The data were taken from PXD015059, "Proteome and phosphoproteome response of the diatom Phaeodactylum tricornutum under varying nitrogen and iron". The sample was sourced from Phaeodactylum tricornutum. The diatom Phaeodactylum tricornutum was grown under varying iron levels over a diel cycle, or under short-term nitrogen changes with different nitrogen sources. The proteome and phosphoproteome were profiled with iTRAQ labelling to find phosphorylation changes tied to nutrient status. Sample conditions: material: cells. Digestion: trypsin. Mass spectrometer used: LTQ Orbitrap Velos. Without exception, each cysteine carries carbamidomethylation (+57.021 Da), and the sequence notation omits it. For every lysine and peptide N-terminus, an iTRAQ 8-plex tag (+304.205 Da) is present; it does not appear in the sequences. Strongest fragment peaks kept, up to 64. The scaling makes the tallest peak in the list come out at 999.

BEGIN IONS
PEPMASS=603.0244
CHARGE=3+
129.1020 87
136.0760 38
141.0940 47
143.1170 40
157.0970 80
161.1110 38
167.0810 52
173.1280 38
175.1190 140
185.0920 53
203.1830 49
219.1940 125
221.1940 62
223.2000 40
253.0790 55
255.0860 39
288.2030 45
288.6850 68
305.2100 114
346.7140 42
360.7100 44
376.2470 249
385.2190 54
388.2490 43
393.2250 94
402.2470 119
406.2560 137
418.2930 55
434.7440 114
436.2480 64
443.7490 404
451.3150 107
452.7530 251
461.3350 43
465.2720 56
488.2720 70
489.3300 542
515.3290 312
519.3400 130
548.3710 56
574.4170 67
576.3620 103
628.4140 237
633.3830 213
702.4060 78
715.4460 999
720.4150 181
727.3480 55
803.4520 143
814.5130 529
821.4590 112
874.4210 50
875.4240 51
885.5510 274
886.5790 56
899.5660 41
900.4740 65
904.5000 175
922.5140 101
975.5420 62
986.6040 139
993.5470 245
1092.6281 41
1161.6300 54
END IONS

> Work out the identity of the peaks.
y1 175.1190, y2 288.2030, y3 402.2470, y4 515.3290, y5 628.4140, y6 715.4460, y7 814.5130, y8 885.5510, y9 986.6040, b1 406.2560, b2 519.3400, b3 576.3620, b4 633.3830, b5 720.4150, b6 821.4590, b7 922.5140, b8 993.5470, b9 1092.6281, y3-NH3 385.2190, b5-H2O 702.4060, b6-H2O 803.4520, b7-H2O 904.5000, b8-H2O 975.5420, b10-H2O 1161.6300, a3 548.3710, cleaved tag 305.2100

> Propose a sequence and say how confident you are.
TLGGSTTAVSLLNLR (99%)

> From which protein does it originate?
Amine oxidase domain-containing protein (PTTT1_LOCUS4330, A0A8J9X0M0), residues 11 to 25.

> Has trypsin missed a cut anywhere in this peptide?
There are none.

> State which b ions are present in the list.
b1, b2, b3, b4, b5, b6, b7, b8 and b9.

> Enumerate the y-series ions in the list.
y1, y2, y3, y4, y5, y6, y7, y8 and y9.